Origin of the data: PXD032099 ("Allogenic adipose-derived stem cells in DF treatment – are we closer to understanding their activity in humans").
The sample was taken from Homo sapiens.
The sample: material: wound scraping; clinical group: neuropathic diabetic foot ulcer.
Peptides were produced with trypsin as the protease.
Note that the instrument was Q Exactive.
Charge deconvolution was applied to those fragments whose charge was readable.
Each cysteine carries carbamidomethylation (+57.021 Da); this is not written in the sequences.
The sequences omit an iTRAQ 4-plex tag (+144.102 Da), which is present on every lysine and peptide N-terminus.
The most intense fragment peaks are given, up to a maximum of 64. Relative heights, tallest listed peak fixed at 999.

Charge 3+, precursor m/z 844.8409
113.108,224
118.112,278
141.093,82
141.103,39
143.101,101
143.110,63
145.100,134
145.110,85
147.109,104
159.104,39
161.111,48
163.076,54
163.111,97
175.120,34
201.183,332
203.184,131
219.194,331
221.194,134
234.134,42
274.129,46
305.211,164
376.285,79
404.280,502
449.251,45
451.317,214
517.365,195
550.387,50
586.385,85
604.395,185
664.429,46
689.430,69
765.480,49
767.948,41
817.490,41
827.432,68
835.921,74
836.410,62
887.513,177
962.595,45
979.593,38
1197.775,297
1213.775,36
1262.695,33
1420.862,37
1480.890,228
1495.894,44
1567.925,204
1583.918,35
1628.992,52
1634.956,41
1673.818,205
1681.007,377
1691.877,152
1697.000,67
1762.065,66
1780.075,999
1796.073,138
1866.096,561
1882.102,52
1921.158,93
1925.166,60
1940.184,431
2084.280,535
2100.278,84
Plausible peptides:
- KSIPVSARVATYLPAPEGLK via the M+3 peak [possible]
- VEAAPPGPGPLRRTFLVPEIK [unlikely]
The evidence is split between these peptides.
Measured neutral mass: 2531.501 Da (M+3 peak)
Explained peaks (top candidate):
- whole tag, 145.110
- b(16), 1940.184